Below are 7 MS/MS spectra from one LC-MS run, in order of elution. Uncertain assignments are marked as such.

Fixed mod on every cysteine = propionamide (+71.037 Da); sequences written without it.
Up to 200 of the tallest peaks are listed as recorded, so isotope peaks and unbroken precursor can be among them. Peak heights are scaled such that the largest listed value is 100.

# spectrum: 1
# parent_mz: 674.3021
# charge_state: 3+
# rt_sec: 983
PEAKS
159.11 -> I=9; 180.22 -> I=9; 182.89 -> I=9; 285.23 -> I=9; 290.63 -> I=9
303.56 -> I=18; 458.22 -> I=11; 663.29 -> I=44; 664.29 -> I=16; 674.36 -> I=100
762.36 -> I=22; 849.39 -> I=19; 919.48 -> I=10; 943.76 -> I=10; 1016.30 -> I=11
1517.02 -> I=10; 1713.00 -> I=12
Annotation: 663.29 -> y6 | 762.36 -> y7 | 849.39 -> y8 | 664.29 -> y6 iso1 | 458.22 -> b4
Interpretation: EKEAPDGTESQSVGTDENK (prob. 60%); else another sequence or form (prob. 40%)

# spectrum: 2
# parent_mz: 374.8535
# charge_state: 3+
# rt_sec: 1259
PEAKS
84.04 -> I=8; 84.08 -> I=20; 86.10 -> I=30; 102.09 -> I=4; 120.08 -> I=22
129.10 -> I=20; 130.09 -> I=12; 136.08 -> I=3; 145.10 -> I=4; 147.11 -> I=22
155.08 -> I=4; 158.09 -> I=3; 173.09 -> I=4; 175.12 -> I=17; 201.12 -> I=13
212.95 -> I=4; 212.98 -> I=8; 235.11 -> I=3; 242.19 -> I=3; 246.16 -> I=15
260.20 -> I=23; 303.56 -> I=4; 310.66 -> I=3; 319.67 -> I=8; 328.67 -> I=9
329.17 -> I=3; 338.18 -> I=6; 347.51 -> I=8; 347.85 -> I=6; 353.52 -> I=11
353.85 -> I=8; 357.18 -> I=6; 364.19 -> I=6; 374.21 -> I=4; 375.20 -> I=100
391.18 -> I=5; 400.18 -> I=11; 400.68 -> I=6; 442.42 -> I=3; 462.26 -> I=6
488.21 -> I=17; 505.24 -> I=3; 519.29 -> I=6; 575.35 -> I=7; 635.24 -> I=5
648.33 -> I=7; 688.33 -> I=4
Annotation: no assignments
Interpretation: no peptide assigned

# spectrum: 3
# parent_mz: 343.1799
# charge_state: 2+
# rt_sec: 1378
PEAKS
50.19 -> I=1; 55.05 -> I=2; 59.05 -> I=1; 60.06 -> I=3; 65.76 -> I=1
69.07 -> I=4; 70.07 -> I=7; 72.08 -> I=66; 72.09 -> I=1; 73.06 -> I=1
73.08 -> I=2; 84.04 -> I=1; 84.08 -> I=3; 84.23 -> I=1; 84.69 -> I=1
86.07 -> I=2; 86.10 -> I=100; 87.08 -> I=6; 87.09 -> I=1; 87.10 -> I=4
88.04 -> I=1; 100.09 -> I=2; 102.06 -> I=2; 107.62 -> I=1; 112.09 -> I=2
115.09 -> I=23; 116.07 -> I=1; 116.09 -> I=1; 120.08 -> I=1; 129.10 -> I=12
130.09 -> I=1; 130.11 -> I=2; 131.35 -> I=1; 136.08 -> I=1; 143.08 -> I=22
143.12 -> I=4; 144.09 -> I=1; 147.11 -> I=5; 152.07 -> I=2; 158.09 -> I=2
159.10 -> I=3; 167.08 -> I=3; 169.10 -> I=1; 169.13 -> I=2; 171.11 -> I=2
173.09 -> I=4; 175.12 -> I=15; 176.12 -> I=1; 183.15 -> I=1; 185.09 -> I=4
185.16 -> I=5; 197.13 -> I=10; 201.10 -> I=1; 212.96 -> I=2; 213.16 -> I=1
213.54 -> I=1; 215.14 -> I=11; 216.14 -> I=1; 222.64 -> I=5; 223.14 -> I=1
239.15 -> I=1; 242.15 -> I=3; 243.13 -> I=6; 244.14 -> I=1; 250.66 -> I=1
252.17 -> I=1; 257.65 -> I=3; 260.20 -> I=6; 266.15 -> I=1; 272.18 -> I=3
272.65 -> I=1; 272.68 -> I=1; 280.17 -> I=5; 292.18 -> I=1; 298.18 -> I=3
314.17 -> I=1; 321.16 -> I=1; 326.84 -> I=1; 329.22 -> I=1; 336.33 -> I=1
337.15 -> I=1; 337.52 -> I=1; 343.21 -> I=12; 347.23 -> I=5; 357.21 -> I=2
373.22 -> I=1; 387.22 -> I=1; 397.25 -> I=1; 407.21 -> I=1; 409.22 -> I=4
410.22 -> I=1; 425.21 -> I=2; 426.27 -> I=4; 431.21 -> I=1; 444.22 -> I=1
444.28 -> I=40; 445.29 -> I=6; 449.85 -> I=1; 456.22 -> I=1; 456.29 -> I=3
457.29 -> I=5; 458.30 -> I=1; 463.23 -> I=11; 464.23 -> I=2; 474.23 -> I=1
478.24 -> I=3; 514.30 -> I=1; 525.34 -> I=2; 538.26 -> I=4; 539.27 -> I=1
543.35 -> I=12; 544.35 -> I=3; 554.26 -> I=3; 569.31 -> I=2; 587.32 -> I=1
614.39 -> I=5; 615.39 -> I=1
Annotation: no assignments
Interpretation: no confident match
Seems to contain ions of: AAVPSIK, charge 2, m/z 343.22; its peaks: 143.08 -> b2 | 147.11 -> y1 | 242.15 -> b3 | 260.20 -> y2 | 347.23 -> y3 | 444.28 -> y4 | 543.35 -> y5 | 614.39 -> y6

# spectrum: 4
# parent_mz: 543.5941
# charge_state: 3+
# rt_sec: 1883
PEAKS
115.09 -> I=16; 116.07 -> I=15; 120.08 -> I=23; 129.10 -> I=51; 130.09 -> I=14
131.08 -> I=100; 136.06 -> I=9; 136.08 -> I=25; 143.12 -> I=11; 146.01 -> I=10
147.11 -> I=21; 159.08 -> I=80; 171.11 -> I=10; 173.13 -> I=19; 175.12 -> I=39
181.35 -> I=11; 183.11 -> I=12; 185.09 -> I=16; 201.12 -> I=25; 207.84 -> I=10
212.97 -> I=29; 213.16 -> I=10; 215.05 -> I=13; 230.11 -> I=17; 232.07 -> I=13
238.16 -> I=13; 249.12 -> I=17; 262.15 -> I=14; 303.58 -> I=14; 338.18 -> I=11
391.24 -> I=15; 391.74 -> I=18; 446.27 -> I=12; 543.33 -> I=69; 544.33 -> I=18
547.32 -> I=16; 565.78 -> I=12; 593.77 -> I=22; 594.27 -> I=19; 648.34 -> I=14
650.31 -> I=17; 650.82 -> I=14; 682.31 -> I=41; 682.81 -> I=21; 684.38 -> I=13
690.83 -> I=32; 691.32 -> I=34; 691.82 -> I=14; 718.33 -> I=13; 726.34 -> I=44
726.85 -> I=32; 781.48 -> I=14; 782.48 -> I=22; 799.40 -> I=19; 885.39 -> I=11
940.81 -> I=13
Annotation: no assignments
Interpretation: none found

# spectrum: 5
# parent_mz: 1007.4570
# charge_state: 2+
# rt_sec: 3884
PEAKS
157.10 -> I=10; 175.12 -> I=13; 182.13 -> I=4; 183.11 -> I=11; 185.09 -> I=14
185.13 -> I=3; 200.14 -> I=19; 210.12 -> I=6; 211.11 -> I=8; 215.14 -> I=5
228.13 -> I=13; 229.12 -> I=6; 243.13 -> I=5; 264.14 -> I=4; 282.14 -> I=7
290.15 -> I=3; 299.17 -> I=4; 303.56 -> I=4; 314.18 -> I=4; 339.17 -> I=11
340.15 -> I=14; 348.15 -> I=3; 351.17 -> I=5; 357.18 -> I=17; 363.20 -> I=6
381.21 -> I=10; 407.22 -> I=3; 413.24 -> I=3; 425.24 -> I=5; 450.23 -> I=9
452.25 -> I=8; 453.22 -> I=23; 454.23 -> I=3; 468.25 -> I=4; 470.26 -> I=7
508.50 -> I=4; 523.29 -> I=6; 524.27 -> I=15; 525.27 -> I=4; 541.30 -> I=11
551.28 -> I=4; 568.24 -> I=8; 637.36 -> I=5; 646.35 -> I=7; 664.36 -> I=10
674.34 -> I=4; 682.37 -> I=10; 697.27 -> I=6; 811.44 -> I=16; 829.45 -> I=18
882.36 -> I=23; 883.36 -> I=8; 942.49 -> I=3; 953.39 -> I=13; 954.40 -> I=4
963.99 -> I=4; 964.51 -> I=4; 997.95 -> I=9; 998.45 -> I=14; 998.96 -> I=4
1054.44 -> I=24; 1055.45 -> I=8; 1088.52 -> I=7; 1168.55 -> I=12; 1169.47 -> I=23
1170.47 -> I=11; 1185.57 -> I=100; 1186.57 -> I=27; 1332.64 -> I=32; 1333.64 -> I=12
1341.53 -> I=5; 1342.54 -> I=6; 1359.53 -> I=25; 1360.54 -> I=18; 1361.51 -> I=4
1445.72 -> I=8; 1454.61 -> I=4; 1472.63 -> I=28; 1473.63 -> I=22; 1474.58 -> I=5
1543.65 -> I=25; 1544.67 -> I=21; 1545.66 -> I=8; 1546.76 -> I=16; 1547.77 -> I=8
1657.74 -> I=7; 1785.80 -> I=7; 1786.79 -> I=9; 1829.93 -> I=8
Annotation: no assignments
Interpretation: none found
Seems to contain ions of: SPPSVTLFPPSTEELNGNK, charge 2, m/z 1007.51; its peaks: 185.09 -> b2 | 282.14 -> b3 | 468.25 -> b5 | 674.34 -> y6 | 682.37 -> b7 | 829.45 -> b8 | 1088.52 -> y10 | 1185.57 -> y11 | 1332.64 -> y12 | 1445.72 -> y13 | 1829.93 -> y17

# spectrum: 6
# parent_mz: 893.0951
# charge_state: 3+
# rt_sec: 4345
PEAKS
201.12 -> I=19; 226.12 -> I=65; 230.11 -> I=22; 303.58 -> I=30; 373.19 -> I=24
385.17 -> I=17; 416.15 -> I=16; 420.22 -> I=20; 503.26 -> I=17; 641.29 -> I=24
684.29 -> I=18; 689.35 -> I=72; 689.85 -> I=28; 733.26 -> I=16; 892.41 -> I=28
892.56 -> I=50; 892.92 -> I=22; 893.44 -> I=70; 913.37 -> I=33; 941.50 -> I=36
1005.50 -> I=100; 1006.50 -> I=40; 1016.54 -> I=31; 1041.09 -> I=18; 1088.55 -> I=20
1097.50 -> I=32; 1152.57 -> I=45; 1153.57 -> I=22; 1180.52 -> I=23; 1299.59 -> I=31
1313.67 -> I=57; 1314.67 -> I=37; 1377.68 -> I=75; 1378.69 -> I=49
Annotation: no assignments
Interpretation: no peptide assigned

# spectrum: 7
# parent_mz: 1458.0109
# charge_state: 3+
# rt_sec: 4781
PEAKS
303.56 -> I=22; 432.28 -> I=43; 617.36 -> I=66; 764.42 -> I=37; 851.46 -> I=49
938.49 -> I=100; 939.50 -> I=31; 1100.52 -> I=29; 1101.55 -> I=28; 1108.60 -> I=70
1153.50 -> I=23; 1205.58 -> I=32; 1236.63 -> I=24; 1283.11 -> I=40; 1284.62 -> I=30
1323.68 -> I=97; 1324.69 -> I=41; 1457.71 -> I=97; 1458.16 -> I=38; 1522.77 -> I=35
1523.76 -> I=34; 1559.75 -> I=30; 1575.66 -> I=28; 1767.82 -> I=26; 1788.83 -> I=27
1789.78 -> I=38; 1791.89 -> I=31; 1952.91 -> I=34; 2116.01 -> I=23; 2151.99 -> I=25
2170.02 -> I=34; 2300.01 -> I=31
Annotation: no assignments
Interpretation: unassigned

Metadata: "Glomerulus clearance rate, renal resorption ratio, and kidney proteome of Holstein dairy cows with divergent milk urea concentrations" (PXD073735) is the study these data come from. Organism(s): Bos taurus. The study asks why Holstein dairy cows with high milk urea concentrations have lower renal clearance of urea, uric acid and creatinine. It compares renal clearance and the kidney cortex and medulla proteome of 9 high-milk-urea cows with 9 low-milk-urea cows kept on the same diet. Conditions of this sample: strain: German Holstein; material: kidney cortex and medulla; medium: total mixed ration, 15% crude protein. Enzyme used for proteolysis: trypsin. The mass spectrometer was Q Exactive HF.